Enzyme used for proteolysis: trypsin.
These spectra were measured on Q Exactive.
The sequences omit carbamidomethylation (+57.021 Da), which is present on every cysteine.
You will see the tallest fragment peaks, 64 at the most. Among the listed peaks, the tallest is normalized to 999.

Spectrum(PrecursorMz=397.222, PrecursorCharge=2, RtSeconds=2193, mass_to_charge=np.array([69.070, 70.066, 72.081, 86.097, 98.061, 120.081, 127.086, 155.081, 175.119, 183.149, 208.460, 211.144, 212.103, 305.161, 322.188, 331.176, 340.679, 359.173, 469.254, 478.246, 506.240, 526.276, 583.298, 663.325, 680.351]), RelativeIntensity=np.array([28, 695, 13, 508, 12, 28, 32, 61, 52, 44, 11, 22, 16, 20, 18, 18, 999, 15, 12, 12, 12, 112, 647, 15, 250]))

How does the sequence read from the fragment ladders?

Precursor at m/z 397.222 and 2+, hence neutral mass 792.429 Da.

y series, C-terminal end first, starting from the mass of water plus a proton (19.018):
y1 175.119: +156.101 = R
y2 322.188: +147.069 = F
y3 469.254: +147.066 = F
y4 526.276: +57.022 = G
y5 583.298: +57.022 = G
y6 680.351: +97.053 = P
Difference between MH+ and the last y ion: 113.09 = L/I

Matched peptide: IPGGFFR. Calculated mass: 792.428 Da. Caveat: nothing in these steps tells L from I.

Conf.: 0.99
Peak assignments: 175.119 y1, 322.188 y2, 469.254 y3, 526.276 y4, 583.298 y5, 680.351 y6, 340.679 y6++, 211.144 b2, 305.161 y2-NH3, 663.325 y6-NH3, 183.149 a2, 127.086 int. PG-CO, 155.081 int. PG, 212.103 int. PGG, 359.173 int. PGGF, 506.240 int. PGGFF, 70.066 imm(P), 86.097 imm(L/I), 120.081 imm(F)